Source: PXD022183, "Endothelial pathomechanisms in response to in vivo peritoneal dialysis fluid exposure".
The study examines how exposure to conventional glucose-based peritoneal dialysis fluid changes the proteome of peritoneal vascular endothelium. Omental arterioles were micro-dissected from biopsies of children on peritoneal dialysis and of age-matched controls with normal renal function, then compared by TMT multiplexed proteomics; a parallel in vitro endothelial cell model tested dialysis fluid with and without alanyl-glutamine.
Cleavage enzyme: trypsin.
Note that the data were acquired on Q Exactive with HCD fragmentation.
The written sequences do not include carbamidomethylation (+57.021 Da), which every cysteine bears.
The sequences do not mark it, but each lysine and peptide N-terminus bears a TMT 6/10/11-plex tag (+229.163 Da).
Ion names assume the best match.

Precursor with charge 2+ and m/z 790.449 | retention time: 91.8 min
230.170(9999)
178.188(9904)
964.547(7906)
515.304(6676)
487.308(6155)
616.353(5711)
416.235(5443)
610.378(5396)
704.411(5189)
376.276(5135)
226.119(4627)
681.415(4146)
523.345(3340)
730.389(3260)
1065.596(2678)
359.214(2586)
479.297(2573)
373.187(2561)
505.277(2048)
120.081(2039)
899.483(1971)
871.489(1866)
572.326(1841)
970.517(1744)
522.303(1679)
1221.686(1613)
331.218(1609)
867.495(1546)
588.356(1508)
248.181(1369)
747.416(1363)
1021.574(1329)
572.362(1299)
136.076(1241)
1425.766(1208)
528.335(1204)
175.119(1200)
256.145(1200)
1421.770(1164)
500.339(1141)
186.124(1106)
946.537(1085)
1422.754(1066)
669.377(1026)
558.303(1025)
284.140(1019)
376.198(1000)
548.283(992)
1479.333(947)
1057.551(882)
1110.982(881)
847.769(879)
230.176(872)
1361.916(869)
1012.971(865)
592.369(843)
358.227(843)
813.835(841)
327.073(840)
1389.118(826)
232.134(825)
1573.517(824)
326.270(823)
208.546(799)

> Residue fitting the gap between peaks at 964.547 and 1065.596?
Spacing 101.049 -> threonine (T), residue mass 101.048.

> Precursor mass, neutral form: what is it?
In daltons, 1578.883, from (m/z − 1.00728) × 2.

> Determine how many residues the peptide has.
10 residues long.

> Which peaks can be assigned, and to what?
  230.170 cleaved tag
  964.547 y6
  515.304 b3
  487.308 a3
  616.353 b4
  416.235 b2
  610.378 y3
  376.276 y1
  681.415 y4
  523.345 y2
  1065.596 y7
  359.214 b1
  120.081 Imm-F
  899.483 b6
  871.489 a6
  970.517 b7
  1221.686 y9
  331.218 a1
  867.495 y5
  588.356 a4
  256.145 int PW-CO
  946.537 y6-H2O
  284.140 int PW
  1057.551 b8
  592.369 y3-H2O

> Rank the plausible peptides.
EGVTPWASFK
Match confidence: 99%
Not ruled out: -

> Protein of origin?
A-kinase anchor protein 12 (AKAP12, Q02952), residues 605 to 614.